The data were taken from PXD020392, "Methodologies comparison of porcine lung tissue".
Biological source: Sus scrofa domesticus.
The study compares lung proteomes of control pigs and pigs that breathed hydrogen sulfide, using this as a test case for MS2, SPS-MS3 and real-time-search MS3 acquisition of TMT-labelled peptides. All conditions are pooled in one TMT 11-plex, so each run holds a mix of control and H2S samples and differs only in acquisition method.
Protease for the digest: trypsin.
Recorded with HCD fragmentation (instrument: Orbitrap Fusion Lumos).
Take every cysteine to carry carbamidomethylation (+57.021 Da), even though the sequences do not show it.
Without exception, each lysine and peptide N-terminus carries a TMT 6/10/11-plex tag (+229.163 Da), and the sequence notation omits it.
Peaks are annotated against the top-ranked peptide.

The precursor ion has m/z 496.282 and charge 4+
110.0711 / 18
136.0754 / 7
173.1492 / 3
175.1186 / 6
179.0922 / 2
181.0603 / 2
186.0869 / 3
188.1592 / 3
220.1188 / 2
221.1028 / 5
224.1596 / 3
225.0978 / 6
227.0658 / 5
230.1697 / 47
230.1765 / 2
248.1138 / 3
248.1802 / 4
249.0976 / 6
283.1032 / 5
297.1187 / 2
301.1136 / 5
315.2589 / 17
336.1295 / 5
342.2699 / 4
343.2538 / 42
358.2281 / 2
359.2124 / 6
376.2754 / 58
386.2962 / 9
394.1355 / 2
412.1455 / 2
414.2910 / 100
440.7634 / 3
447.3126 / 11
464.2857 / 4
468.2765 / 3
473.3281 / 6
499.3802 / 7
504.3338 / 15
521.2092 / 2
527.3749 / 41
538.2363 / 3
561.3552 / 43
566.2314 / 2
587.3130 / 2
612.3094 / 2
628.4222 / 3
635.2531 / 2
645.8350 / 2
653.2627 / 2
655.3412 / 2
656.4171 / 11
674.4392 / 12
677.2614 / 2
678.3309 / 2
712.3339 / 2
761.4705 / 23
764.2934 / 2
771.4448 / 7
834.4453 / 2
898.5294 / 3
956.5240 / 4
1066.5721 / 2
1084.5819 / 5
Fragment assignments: [(376.2754, "y1 +K"), (447.3126, "y2 +A"), (224.1596, "y2++"), (504.3338, "y3 +G"), (561.3552, "y4 +G"), (674.4392, "y5 +L"), (761.4705, "y6 +S"), (898.5294, "y7 +H"), (343.2538, "b1 +I"), (414.2910, "b2 +A"), (527.3749, "b3 +I"), (656.4171, "b4 +E"), (771.4448, "b5 +D"), (956.5240, "b7 +GQ"), (1084.5819, "b8 +Q"), (440.7634, "y7-H2O++"), (655.3412, "y11-NH3++"), (1066.5721, "b8-H2O"), (645.8350, "b10-H2O++"), (315.2589, "a1"), (386.2962, "a2"), (499.3802, "a3"), (628.4222, "a4"), (186.0869, "internal-GQ"), (225.0978, "internal-HS"), (301.1136, "internal-DGQ"), (110.0711, "imm H"), (230.1697, "cleaved tag")]
Candidate sequences:
- IAIEDGQQHSLGGAK, very strong, 99%
Modified residues: only the fixed ones; Calculated monoisotopic mass: 1981.0998 Da; Cleavages seen: 13 of 14; Protein's organism: Sus scrofa; Observed mass: 1981.099 Da; Residues the ladder does not order: G6-Q7